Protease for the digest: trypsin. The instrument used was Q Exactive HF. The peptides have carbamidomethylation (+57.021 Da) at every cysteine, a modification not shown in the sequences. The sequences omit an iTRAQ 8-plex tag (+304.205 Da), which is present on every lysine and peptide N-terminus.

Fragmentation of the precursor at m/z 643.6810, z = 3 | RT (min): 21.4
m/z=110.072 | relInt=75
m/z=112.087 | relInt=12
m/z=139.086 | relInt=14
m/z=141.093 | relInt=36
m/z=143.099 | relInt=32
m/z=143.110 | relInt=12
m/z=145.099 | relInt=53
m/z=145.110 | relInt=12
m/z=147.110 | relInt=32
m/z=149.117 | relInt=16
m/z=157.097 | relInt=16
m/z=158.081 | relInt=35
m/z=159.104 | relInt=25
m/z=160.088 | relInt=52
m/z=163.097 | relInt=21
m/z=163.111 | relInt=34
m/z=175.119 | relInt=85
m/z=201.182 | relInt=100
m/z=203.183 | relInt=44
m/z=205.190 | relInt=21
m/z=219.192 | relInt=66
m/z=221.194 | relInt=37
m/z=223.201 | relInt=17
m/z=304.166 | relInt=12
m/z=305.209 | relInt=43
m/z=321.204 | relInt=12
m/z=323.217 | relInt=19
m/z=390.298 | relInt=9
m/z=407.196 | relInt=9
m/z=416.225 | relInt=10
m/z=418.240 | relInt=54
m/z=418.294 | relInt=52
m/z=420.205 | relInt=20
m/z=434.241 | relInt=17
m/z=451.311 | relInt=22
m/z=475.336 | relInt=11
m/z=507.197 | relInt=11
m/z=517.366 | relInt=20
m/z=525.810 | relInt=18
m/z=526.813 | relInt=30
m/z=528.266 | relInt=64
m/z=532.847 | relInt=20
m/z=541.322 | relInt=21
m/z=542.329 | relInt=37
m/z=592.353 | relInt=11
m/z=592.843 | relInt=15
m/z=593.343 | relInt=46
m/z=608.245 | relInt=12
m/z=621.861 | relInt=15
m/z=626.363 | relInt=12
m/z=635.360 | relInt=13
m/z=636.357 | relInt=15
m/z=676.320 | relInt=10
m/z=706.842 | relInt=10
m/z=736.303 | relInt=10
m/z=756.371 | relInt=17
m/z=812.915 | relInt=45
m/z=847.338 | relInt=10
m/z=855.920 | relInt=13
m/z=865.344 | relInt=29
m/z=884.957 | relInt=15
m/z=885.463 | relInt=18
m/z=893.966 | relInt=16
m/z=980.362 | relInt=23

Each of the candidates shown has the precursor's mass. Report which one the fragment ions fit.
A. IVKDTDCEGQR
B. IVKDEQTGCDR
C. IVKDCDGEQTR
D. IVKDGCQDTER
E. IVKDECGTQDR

Which one? B, IVKDEQTGCDR. Matched b and y ions: 9 for A, 12 for B, 9 for C, 10 for D and 10 for E.

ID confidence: 99%
Peak identities:
| m/z | ion |
|---|---|
| 175.119 | y1 |
| 418.294 | b1 |
| 865.344 | y7 |
| 980.362 | y8 |
| 517.366 | b2 |
| 532.847 | b4^2 |
| 756.371 | y10^2 |
| 608.245 | y5 |
| 112.087 | Imm-R-NH3 |
| 475.336 | b3^2 |
| 507.197 | y4 |
| 847.338 | y7-H2O |
| 706.842 | y9^2 |
| 736.303 | y6 |
| 390.298 | a1 |